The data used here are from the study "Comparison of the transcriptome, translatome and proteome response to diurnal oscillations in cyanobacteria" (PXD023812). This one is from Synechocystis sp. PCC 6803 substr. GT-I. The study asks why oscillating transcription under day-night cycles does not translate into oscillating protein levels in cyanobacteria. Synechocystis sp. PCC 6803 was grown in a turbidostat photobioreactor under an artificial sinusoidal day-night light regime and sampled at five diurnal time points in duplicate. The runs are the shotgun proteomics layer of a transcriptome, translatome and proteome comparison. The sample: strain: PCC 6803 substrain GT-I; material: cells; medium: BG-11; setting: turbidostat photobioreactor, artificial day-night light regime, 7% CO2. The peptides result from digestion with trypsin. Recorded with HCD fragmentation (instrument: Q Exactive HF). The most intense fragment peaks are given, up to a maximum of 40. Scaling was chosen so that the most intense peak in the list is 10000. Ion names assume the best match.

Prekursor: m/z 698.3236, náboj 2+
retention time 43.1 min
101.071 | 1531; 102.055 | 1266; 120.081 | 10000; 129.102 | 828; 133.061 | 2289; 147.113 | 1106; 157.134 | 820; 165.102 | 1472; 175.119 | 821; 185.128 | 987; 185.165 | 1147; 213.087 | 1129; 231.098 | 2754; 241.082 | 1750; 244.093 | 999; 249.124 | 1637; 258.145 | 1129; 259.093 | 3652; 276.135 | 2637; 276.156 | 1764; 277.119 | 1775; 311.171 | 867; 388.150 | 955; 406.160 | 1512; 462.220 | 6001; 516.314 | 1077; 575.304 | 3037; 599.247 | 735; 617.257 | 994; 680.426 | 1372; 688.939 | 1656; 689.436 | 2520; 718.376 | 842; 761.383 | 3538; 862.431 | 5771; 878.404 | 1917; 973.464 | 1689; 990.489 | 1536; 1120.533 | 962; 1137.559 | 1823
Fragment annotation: 147.113 y1, 276.156 y2, 462.220 y4, 575.304 y5, 761.383 y6, 862.431 y7, 990.489 y8, 1137.559 y9, 259.093 b2, 406.160 b3, 129.102 y1-H2O, 258.145 y2-H2O, 973.464 y8-NH3, 1120.533 y9-NH3, 241.082 b2-H2O, 388.150 b3-H2O, 617.257 b5-H2O, 102.055 a1, 231.098 a2, 249.124 internal-EF-CO, 276.135 internal-FQ, 277.119 internal-EF, 101.071 imm Q, 120.081 imm F
Putative IDs:
* EEFQTWIGEEK, 0.99
Formula: C63H90N14O22
Precursor mass error: -2.0 ppm
Explained intensity: 74%
Backbone bonds with an ion: 8 of 10
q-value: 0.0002
Source protein: Guanylate kinase (gmk, P72648)
Protein positions: 64-74